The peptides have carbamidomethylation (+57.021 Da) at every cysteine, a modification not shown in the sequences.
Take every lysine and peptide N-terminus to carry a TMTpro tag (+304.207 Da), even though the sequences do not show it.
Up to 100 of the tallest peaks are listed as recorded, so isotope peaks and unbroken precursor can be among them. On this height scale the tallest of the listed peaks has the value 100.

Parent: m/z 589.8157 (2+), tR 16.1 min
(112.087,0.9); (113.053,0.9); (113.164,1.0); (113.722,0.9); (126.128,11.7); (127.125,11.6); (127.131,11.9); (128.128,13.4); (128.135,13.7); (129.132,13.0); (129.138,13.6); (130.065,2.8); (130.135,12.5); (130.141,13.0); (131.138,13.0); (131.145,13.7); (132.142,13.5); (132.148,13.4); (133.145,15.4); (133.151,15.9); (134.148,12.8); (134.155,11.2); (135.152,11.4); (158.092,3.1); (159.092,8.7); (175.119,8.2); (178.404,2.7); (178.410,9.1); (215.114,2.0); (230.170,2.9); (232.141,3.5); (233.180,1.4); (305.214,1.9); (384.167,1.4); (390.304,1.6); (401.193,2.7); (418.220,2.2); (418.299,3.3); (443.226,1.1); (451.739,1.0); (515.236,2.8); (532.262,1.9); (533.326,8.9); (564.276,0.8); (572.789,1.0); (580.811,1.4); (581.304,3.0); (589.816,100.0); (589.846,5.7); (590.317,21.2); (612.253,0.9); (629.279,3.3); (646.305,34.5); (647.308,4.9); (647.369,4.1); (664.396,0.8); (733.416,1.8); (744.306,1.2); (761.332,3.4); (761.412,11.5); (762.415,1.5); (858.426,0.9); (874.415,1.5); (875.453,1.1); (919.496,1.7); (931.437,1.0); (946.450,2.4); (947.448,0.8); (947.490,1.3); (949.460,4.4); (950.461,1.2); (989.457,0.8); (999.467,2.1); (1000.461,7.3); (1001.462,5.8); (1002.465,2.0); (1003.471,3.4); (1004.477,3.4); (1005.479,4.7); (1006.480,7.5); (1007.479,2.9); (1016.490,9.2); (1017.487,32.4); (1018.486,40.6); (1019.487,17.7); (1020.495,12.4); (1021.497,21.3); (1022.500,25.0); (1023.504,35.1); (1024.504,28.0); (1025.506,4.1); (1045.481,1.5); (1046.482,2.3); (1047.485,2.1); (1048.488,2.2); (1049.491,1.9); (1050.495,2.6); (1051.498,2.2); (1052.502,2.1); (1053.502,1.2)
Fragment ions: 175.119 -> y(1), 232.141 -> y(2), 418.220 -> y(3), 532.262 -> y(4), 646.305 -> y(5), 761.332 -> y(6), 418.299 -> b(1), 533.326 -> b(2), 647.369 -> b(3), 761.412 -> b(4), 947.490 -> b(5), 158.092 -> y(1)-NH3, 215.114 -> y(2)-NH3, 401.193 -> y(3)-NH3, 515.236 -> y(4)-NH3, 629.279 -> y(5)-NH3, 744.306 -> y(6)-NH3, 390.304 -> a(1), 733.416 -> a(4), 919.496 -> a(5), 580.811 -> precursor-H2O 2+, 581.304 -> precursor-NH3 2+, 589.816 -> precursor 2+, 112.087 -> immonium R-NH3, 159.092 -> immonium W, 305.214 -> cleaved tag, 126.128 -> tag reporter, 127.125 -> tag reporter, 127.131 -> tag reporter, 128.128 -> tag reporter, 128.135 -> tag reporter, 129.132 -> tag reporter, 129.138 -> tag reporter, 130.135 -> tag reporter, 130.141 -> tag reporter, 131.138 -> tag reporter, 131.145 -> tag reporter, 132.142 -> tag reporter, 132.148 -> tag reporter, 133.145 -> tag reporter, 133.151 -> tag reporter, 134.148 -> tag reporter, 134.155 -> tag reporter, 135.152 -> tag reporter, 590.317 -> precursor 2+ isotope, 647.308 -> y(5) isotope, 762.415 -> b(4) isotope
Matches:
#1 LDNNWGR (0.99)
Modifications: only the fixed ones; Calculated monoisotopic mass: 1177.6165 Da; Precursor error: +0.3 ppm; Bonds covered: 6 of 6; From protein: Galectin-3 (LGALS3, P17931); Stretches of unproven order: none

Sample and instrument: Source organism: Homo sapiens. Conditions of this sample: strain: HCT116; material: cell lysate; extract: soluble fraction after 48-58 °C heat gradient; multiplexed treatments: water control, O-acetyl-ADP-ribose, ADP-ribose, nicotinamide, NAD, AMP (1 mM each). The proteins were cleaved with trypsin. Measured on Orbitrap Fusion Lumos (HCD).